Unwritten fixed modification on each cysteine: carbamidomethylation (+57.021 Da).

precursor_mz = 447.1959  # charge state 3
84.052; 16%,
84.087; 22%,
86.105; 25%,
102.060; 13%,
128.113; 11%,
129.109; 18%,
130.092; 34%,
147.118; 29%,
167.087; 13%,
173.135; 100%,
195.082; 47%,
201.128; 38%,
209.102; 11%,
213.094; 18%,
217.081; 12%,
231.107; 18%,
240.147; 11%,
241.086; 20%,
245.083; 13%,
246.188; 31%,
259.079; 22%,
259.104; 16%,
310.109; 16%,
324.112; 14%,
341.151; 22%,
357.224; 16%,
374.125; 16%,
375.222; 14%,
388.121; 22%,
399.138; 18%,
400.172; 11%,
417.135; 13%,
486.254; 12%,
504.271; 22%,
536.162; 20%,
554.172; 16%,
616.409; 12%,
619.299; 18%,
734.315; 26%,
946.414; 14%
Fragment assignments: 375.222: y3, 504.271: y4, 619.299: y5, 734.315: y6, 486.254: y4-H2O
Ranked matches:
  SLEEM[+15.9949]DDEEVK (prob. 90%)
Elemental formula: C53H86N12O26S; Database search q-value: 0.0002; Protein: UPF0174 protein HP_1588 (HP_1588, O26107); Position in protein: 120-130; Measured neutral mass: 1338.566 Da

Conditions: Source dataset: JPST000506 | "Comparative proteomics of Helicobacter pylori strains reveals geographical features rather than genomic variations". Sample details: organism: Helicobacter pylori. The protein sample was treated with trypsin for digestion.